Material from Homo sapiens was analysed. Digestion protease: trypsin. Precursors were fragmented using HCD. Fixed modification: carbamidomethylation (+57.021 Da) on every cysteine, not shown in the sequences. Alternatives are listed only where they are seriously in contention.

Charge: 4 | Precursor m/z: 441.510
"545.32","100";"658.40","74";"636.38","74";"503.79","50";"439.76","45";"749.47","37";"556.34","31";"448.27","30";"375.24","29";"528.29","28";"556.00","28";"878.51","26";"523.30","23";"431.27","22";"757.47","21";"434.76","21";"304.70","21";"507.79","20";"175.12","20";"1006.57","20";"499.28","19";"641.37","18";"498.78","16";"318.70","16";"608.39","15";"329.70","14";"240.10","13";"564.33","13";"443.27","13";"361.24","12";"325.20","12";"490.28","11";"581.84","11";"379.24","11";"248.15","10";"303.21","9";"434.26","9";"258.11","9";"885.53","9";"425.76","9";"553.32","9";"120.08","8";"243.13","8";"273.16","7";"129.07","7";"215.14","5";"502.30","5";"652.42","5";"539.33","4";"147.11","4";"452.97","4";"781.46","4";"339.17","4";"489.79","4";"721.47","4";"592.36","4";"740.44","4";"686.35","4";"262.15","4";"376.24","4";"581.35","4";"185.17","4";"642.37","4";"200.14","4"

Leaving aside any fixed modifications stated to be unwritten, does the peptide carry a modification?
None.

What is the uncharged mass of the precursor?
1762.011 Da, the result of (m/z minus 1.00728) times 4.

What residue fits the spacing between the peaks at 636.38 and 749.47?
The match is leucine or isoleucine (L/I): gap 113.09, residue mass 113.08.

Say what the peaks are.
- 175.12: y1 +R
- 303.21: y2 +K
- 431.27: y3 +Q
- 545.32: y4 +N
- 273.16: y4^2
- 658.40: y5 +L
- 329.70: y5^2
- 757.47: y6 +V
- 379.24: y6^2
- 885.53: y7 +Q
- 443.27: y7^2
- 507.79: y8^2 +E
- 564.33: y9^2 +L
- 556.00: y14^3
- 325.20: b3 +PAR
- 523.30: b5 +PT
- 262.15: b5^2
- 636.38: b6 +L
- 318.70: b6^2
- 749.47: b7 +L
- 375.24: b7^2
- 878.51: b8 +E
- 439.76: b8^2
- 1006.57: b9 +Q
- 503.79: b9^2
- 553.32: b10^2 +V
- 528.29: y4-17
- 641.37: y5-17
- 740.44: y6-17
- 434.76: y7-17^2
- 498.78: y8-18^2
- 608.39: a6
- 721.47: a7
- 215.14: int(TL)
- 240.10: int(EQ-18)
- 243.13: int(LE)
- 258.11: int(EQ)
- 499.28: y8-18^2 iso1
- 556.34: y14^3 iso1

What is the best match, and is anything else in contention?
PARPTLLEQVLNQKR
Confidence in the match: fairly high
Could also be: none close

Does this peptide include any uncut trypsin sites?
1 missed: after K14.

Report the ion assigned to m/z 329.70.
The signal at m/z 329.70 is annotated y5^2: the last 5 residues (LNQKR), charge 2+.

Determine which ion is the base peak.
The m/z 545.32 peak is y4, meaning the last 4 residues (NQKR), charge 1+.